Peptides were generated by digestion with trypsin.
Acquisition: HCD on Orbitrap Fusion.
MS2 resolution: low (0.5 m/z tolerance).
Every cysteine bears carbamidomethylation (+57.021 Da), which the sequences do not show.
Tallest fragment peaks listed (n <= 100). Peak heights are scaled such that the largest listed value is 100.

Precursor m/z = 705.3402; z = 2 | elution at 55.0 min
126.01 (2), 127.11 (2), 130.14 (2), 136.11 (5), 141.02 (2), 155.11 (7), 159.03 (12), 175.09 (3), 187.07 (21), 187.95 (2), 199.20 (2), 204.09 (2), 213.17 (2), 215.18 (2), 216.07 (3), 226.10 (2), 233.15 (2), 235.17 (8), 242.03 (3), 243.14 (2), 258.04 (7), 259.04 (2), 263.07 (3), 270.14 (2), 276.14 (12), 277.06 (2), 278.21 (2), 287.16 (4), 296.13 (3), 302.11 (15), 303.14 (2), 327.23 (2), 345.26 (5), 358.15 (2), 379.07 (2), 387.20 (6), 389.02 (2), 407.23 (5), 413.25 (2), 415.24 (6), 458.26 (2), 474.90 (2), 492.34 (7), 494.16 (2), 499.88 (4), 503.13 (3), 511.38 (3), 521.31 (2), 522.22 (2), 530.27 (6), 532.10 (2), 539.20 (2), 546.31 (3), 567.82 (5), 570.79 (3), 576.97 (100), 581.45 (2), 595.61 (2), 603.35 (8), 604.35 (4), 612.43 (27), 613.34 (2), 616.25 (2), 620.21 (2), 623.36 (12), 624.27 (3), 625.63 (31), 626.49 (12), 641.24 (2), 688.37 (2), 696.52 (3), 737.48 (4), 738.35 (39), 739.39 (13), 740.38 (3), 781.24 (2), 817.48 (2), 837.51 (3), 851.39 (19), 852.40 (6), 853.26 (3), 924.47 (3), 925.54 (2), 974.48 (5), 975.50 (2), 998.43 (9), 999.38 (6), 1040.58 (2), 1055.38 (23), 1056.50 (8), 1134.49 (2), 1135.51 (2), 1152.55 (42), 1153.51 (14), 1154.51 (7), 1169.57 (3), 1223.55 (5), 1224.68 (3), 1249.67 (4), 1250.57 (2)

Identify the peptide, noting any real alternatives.
* SVAPGFIDTDMTR (0.99)

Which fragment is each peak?
576.97 → y10 2+
1152.55 → y10
738.35 → y6
612.43 → y11 2+
1055.38 → y9
187.07 → b2
851.39 → y7
1153.51 → y10 iso1
739.39 → y6 iso1
159.03 → a2
276.14 → y2
623.36 → y5
998.43 → y8
1056.50 → y9 iso1
999.38 → y8 iso1
852.40 → y7 iso1
1223.55 → y11
407.23 → y3
1224.68 → y11 iso1
175.09 → y1
624.27 → y5 iso1
522.22 → y4
1135.51 → y10-NH3